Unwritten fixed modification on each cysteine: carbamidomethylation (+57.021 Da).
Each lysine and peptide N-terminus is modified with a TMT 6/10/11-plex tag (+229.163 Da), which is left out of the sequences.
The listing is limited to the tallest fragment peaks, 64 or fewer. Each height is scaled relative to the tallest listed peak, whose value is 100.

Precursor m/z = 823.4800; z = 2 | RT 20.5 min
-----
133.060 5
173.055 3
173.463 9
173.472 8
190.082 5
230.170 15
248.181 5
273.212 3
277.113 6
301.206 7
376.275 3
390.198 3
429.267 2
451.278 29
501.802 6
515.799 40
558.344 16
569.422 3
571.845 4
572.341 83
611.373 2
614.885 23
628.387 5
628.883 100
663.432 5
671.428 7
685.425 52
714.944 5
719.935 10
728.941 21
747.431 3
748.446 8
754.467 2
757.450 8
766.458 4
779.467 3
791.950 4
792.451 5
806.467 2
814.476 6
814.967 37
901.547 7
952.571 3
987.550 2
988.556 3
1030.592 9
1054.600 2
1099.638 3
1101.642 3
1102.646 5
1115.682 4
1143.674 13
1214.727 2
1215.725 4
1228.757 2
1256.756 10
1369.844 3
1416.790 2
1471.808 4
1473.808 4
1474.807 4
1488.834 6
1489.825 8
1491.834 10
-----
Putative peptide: AQKDELILSGN
Certainty: almost certain, 99%
Mods: only the fixed ones | Elemental formula: C66[13C]8H126N16[15N]2O23 | Monoisotopic mass: 1644.9452 Da | Precursor mass error: +0.1 ppm | Share of listed intensity explained: 68% | Bonds covered: 9 of 10 | Protein's organism: Chaetomium thermophilum | Neutral mass: 1644.945 Da | Termini: one end was not made by the enzyme
Fragment annotation:
* 133.06 = y1+
* 173.06 = y2-NH3+
* 190.08 = y2+
* 230.17 = tag ion
* 273.21 = a1+
* 277.11 = y3+
* 301.21 = b1+
* 390.20 = y4+
* 429.27 = b2+
* 515.80 = b5++
* 572.34 = b6++
* 628.88 = b7++
* 685.43 = b8++
* 719.94 = b9-H2O++
* 728.94 = b9++
* 748.45 = b10-H2O++
* 757.45 = b10++
* 814.48 = precursor-H2O++
* 814.97 = precursor-NH3++
* 901.55 = b4+
* 1030.59 = b5+
* 1115.68 = a6+
* 1143.67 = b6+
* 1228.76 = a7+
* 1256.76 = b7+
* 1369.84 = b8+

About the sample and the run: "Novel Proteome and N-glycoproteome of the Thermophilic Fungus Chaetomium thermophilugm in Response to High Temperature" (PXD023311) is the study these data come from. The sample was obtained from Thermochaetoides thermophila. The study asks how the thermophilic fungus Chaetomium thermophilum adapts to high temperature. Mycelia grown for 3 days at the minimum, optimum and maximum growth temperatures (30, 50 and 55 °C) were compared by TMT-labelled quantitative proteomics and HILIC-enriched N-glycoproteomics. Digestion was done with trypsin. How were the spectra acquired? On Q Exactive Plus, using HCD.